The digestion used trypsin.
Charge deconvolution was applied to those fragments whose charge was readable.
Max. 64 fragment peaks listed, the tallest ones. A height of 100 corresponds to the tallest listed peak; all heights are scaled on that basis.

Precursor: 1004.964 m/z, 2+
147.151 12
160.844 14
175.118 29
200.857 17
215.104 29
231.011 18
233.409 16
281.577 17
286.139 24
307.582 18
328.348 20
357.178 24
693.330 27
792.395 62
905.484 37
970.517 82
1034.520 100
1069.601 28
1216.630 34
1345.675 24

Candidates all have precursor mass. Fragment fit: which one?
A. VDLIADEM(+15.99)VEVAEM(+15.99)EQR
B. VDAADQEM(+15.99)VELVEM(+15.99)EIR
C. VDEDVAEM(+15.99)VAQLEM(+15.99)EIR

Candidate B, VDAADQEM(+15.99)VELVEM(+15.99)EIR.

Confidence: 99%
Fragment ions:
| m/z | ion |
|---|---|
| 175.118 | y1 |
| 693.330 | y5 |
| 792.395 | y6 |
| 905.484 | y7 |
| 1034.520 | y8 |
| 215.104 | b2 |
| 286.139 | b3 |
| 357.178 | b4 |
| 1069.601 | y9-CH4SO |
| 1216.630 | y10-CH4SO |
| 1345.675 | y11-CH4SO |